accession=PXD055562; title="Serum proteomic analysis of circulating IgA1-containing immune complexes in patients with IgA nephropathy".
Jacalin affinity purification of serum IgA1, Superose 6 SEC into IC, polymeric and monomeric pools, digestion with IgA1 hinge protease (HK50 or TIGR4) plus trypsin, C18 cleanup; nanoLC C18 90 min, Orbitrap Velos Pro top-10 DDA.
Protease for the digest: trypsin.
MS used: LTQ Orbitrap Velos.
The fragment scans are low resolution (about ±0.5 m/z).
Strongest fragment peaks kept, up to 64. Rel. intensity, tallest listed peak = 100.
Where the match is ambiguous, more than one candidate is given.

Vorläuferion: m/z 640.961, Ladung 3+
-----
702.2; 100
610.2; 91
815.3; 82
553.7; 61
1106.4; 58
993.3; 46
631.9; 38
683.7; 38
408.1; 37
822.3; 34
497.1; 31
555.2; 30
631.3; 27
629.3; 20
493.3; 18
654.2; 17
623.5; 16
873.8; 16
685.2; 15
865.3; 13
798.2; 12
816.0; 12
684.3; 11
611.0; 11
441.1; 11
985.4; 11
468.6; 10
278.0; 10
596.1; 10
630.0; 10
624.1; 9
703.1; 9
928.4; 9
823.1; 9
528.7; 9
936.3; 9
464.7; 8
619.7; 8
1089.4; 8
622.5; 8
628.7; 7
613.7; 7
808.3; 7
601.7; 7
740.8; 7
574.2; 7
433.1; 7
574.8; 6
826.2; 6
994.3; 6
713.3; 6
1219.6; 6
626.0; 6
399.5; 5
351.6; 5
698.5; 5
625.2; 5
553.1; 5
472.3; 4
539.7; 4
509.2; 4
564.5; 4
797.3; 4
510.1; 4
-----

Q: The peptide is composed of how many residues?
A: A total of 16 residues.

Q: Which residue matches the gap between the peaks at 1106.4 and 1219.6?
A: The gap amounts to 113.2; the matching residue is leucine or isoleucine (L/I) at residue mass 113.1.

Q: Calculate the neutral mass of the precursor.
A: The calculation (m/z − 1.00728) × 3 returns 1919.861 Da.

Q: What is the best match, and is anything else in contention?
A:
1) TPEYYPNAGLIM(ox)NYCR (confidence 0.99)

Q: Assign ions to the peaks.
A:
278.0  y2
351.6  y5²⁺
408.1  y6²⁺
441.1  y3
464.7  y7²⁺
468.6  b8²⁺
493.3  y8²⁺
497.1  b9²⁺
528.7  y9²⁺
553.7  b10²⁺
555.2  y4
610.2  b11²⁺
654.2  b5
683.7  b12²⁺
685.2  y5-NH3
702.2  y5
703.1  y5+i
740.8  b13²⁺
798.2  y6-NH3
815.3  y6
822.3  b14²⁺
865.3  b7
873.8  b15²⁺
928.4  y7
936.3  b8
985.4  y8
993.3  b9
994.3  b9+i
1089.4  b10-NH3
1106.4  b10
1219.6  b11

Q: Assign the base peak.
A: At m/z 702.2 the ion is y5, which denotes the last 5 residues (MNYCR), charge 1+.

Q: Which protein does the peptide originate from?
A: Apolipoprotein(a) (LPA, P08519), residues 177 to 192.

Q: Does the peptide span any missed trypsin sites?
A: There are none.